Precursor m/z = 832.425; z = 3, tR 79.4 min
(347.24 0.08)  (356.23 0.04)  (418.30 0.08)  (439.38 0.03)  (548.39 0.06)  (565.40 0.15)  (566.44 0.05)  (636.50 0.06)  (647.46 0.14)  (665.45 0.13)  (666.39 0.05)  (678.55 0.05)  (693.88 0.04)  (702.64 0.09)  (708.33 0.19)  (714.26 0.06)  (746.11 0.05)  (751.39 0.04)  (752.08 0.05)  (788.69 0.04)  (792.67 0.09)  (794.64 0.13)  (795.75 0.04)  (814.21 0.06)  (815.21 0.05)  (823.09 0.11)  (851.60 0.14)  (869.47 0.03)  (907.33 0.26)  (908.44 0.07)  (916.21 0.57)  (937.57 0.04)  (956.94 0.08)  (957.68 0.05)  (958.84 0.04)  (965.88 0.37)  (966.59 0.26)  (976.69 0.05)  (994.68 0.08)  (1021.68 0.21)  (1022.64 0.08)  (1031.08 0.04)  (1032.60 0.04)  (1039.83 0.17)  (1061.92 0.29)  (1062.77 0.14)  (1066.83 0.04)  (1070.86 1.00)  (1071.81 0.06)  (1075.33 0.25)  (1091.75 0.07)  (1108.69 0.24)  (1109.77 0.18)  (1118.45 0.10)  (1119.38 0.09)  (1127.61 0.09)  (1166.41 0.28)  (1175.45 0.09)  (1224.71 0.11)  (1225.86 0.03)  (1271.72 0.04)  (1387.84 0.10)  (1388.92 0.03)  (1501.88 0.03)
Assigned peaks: 347.24 (y3 +SIK); 418.30 (y4 +A); 565.40 (y5 +F); 678.55 (y6 +L); 792.67 (y7 +N); 1021.68 (y9 +ND); 1108.69 (y10 +S); 1271.72 (y11 +Y); 636.50 (y11^2); 693.88 (y12^2 +D); 1501.88 (y13 +D); 751.39 (y13^2); 851.60 (y15^2 +SI); 916.21 (y16^2 +E); 965.88 (y17^2 +V); 1070.86 (y19^2 +PL); 356.23 (b3 +ELL); 665.45 (b6 +PLV); 794.64 (b7 +E); 994.68 (b9 +SI); 1224.71 (b11 +DD); 1387.84 (b12 +Y); 1039.83 (b18^2); 1075.33 (b19^2 +A); 647.46 (b6-H2O); 976.69 (b9-H2O); 1166.41 (b21-H2O^2); 907.33 (y16-H2O^2 or y8); 1118.45 (y20-H2O^2 or b20^2); 1175.45 (b21^2 or y21-NH3^2); 666.39 (b6 isotope); 795.75 (b7 isotope); 1022.64 (y9 isotope); 1225.86 (b11 isotope); 1388.92 (b12 isotope)
Possible identities:
  ELLPLVESIDDYSNDNLFASIK | 99%
Share of listed intensity explained: 68%; Cleavages seen: 14 of 21; Source protein: Glutamate--tRNA ligase (gltX, A0A1M5WLZ5); Residues: 407-428

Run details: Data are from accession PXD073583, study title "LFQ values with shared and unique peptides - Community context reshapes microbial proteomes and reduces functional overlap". The sample: medium: YCFA medium. Proteolysis: trypsin. Fragmentation type: CID. Fragment masses are of low resolution, good to about 0.5 m/z.